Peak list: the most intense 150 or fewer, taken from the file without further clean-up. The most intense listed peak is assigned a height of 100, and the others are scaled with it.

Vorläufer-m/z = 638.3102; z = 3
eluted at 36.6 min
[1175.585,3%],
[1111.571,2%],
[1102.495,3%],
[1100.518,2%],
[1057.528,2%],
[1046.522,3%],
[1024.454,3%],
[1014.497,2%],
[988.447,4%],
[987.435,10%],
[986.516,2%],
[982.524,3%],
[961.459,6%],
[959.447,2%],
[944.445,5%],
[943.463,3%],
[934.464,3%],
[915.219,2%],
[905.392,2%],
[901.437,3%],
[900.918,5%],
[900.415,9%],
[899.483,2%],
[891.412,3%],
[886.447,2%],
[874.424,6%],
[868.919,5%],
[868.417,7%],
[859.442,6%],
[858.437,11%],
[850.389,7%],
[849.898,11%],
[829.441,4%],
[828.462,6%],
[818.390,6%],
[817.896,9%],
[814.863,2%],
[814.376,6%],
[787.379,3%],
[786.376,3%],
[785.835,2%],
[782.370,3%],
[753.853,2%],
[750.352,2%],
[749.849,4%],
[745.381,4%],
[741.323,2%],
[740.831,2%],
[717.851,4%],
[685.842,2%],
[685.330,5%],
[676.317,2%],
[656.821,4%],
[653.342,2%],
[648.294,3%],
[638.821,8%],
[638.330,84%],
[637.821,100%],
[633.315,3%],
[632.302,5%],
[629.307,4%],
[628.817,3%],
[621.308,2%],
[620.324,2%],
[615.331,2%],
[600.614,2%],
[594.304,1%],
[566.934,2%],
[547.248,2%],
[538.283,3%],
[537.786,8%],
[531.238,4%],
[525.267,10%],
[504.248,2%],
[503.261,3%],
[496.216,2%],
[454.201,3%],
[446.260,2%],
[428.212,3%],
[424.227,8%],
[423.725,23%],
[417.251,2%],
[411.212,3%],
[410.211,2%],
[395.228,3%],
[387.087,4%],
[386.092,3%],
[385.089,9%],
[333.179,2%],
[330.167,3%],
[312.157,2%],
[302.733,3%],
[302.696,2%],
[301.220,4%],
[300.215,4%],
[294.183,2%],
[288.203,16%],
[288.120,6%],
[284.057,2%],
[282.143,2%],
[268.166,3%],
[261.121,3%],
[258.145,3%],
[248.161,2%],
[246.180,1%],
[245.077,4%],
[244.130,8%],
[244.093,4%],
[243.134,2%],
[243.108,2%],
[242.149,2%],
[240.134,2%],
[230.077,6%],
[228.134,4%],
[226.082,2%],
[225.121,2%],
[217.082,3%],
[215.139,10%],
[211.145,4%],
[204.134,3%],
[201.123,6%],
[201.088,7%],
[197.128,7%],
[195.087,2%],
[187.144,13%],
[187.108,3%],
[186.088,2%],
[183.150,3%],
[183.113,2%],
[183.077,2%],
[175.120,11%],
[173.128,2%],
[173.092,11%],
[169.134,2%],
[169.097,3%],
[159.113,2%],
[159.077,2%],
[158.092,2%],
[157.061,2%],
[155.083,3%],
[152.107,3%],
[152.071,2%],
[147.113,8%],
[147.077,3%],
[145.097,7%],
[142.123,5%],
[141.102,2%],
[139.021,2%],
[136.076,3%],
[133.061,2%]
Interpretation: LTAEEGHEM(ox)APLREGEK (0.99)
Mods: oxidation on M9
Molecular formula: C79H129N23O30S
Calculated mass: 1911.8996 Da
Intensity explained: 20%
Cleavages seen: 13 of 16
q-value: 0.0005
Protein: Uncharacterized transporter slc-17.2 (C38C10.2, Q03567)
Assignments: 147.113 = y1, 333.179 = y3, 828.462 = y7, 899.483 = y8, 1046.522 = y9, 1175.585 = y10, 656.821 = y11^2, 685.330 = y12^2, 749.849 = y13^2, 814.376 = y14^2, 849.898 = y15^2, 566.934 = y15^3, 900.415 = y16^2, 600.614 = y16^3, 215.139 = b2, 648.294 = b12^2, 258.145 = y2-18, 1111.571 = y10-64, 676.317 = y12-18^2, 740.831 = y13-18^2, 817.896 = y15-64^2, 868.417 = y16-64^2, 891.412 = y16-18^2, 197.128 = b2-18, 268.166 = b3-18, 717.851 = b13-17^2, 782.370 = b14-17^2, 187.144 = a2, 632.302 = prec-18^3, 750.352 = y13^2 M+1, 868.919 = y16-64^2 M+1, 900.918 = y16^2 M+1

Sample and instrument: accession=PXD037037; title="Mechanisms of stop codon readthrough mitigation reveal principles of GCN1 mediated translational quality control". The study's record names Caenorhabditis elegans and Homo sapiens. Protease used: trypsin. Tandem mass spectra were obtained on Q Exactive HF by means of HCD fragmentation.